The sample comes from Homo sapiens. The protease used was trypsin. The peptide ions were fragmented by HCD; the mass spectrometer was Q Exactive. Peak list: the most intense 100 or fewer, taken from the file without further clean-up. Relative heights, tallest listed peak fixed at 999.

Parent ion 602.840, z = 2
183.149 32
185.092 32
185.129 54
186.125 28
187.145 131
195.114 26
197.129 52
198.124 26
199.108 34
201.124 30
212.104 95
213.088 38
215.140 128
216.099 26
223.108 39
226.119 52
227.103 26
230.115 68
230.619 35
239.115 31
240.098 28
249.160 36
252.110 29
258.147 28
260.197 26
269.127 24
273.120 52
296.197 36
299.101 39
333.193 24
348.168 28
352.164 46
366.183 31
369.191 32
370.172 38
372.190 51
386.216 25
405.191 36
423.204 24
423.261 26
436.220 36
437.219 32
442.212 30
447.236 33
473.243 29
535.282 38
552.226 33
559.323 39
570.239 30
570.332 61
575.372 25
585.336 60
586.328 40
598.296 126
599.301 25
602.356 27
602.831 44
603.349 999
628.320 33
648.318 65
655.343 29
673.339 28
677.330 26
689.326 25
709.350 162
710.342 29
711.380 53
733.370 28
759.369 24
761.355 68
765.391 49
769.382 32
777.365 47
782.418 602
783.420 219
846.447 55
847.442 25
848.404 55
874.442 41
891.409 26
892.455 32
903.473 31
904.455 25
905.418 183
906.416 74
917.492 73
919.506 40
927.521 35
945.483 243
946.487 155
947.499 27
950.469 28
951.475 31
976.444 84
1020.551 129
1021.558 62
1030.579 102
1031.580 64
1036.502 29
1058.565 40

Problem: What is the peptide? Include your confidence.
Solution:
#1 ALTQRPDYIK (near certain, 99%)

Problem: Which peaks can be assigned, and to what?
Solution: b2+ 185.129 | y2+ 260.197 | internal RPD 369.191 | internal TQR 386.216 | y3+ 423.261 | b8++ 473.243 | b5+ 570.332 | b7-NH3+ 765.391 | b7+ 782.418 | b7+ M+1 783.420 | a8+ 917.492 | y7+ 919.506 | b8+ 945.483 | b8+ M+1 946.487 | y8+ 1020.551 | y8+ M+1 1021.558 | b9+ 1058.565

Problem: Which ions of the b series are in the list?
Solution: b2, b5, b7, b8 and b9.

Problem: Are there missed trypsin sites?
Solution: No missed sites.